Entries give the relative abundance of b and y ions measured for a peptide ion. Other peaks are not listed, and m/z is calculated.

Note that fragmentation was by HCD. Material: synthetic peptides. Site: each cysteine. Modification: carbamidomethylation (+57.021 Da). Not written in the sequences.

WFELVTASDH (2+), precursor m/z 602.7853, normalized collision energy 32
1018.484 ... 32% y9
871.416 ... 70% y8
742.373 ... 53% y7
675.350 ... 2% b5
629.289 ... 63% y6
576.282 ... 7% b4
530.221 ... 100% y5
463.198 ... 33% b3
429.173 ... 41% y4
358.136 ... 53% y3
334.155 ... 42% b2
271.104 ... 31% y2
156.077 ... 68% y1

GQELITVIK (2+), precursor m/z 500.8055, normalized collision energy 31
815.524 ... 100% y7
686.481 ... 50% y6
573.397 ... 54% y5
472.295 ... 14% y8++
460.313 ... 55% y4
428.214 ... 5% b4
359.265 ... 14% y3
315.130 ... 24% b3
287.202 ... 2% y5++
260.197 ... 29% y2
186.087 ... 80% b2
147.113 ... 41% y1

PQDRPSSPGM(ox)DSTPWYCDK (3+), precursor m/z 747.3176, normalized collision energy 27
1372.580 ... 13% b13
1171.472 ... 14% y9
1071.946 ... 10% y18++
1056.446 ... 17% y8
1007.917 ... 17% y17++
969.413 ... 15% y7
922.438 ... 15% b9
868.366 ... 100% y6
771.313 ... 11% y5
768.363 ... 26% b7
736.795 ... 16% y12++
735.320 ... 17% b14++
686.794 ... 16% b13++
636.270 ... 23% b12++
592.754 ... 29% b11++
585.234 ... 26% y4
535.240 ... 16% b10++
461.723 ... 13% b9++
434.687 ... 37% y6++
422.170 ... 17% y3
262.140 ... 8% y2
226.119 ... 16% b2
147.113 ... 10% y1

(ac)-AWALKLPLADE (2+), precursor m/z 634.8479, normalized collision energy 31
1121.635 ... 6% b10
1006.608 ... 9% b9
969.562 ... 27% y9
935.571 ... 14% b8
898.524 ... 35% y8
785.440 ... 34% y7
725.434 ... 50% b6
657.345 ... 18% y6
612.350 ... 5% b5
578.324 ... 1% y10++
544.261 ... 74% y5
484.255 ... 28% b4
447.209 ... 3% y4
411.747 ... 6% b7++
371.171 ... 100% b3
334.124 ... 13% y3
300.134 ... 73% b2
263.087 ... 77% y2
148.060 ... 46% y1

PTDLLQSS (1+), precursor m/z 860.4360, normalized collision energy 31
763.383 ... 13% y7
755.393 ... 25% b7
668.361 ... 56% b6
540.303 ... 81% b5
427.219 ... 100% b4
321.140 ... 10% y3
314.135 ... 65% b3
199.108 ... 14% b2

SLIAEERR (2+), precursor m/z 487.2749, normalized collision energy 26
799.431 ... 37% b7
773.426 ... 31% y6
660.342 ... 54% y5
643.330 ... 86% b6
589.305 ... 15% y4
514.287 ... 17% b5
460.263 ... 31% y3
443.759 ... 13% y7++
387.217 ... 68% y6++
385.245 ... 17% b4
331.220 ... 100% y2
330.675 ... 13% y5++
314.207 ... 38% b3
201.123 ... 66% b2
175.119 ... 63% y1

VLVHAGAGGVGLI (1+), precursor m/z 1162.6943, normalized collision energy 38
918.516 ... 12% b11
861.494 ... 16% b10
851.473 ... 16% y10
762.426 ... 28% b9
648.383 ... 18% b7
577.346 ... 42% b6
520.324 ... 51% b5
449.287 ... 100% b4
245.186 ... 9% y2
213.160 ... 73% b2